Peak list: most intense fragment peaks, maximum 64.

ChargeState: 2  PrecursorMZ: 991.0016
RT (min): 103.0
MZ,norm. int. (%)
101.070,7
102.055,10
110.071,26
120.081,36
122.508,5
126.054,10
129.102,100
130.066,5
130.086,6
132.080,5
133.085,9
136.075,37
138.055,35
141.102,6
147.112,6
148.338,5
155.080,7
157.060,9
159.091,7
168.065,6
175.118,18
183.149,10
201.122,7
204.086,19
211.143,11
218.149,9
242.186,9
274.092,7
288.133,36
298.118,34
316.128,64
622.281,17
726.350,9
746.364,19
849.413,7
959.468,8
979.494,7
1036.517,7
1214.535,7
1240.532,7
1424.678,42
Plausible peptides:
#1 EWIKPIMFSGGIGSMEAK | high, 90%
Modifications: none | Matched intensity: 60% | Bond coverage: 7 of 17 | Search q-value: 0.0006 | From protein: Phosphoribosylformylglycinamidine synthase (Pfas, Q5SUR0) | Organism: Mus musculus | Precursor neutral mass: 1979.989 Da | Residues whose order the peaks leave open: E1-W2, I3-K4, P5-I6, M7-S9, G10-I12, G13-E16
Peaks accounted for: 147.112 = y1 | 218.149 = y2 | 622.281 = y6 | 849.413 = y9 | 1214.535 = y12 | 1424.678 = y14 | 316.128 = b2 | 129.102 = y1-H2O | 130.086 = y1-NH3 | 201.122 = y2-NH3 | 298.118 = b2-H2O | 102.055 = a1 | 288.133 = a2 | 183.149 = int(PI-CO) | 211.143 = int(PI) | 242.186 = int(IK) | 120.081 = imm F | 159.091 = imm W

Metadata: The biological source of the sample is Mus musculus. Proteomic profiling of small extracellular vesicles secreted by maturing osteoclasts differentiated from the mouse RAW264.7 cell line with RANKL and M-CSF. A single run of the vesicle fraction was analyzed to catalogue vesicle proteins. The sample: strain: RAW264.7; material: small extracellular vesicles from maturing osteoclasts; treatment: RANKL 100 ng/mL and M-CSF 10 ng/mL; medium: alpha-MEM with 10% FBS; extract: 100,000 g pellet, tryptic digest. The proteins had been digested by trypsin. Instrument = Q Exactive.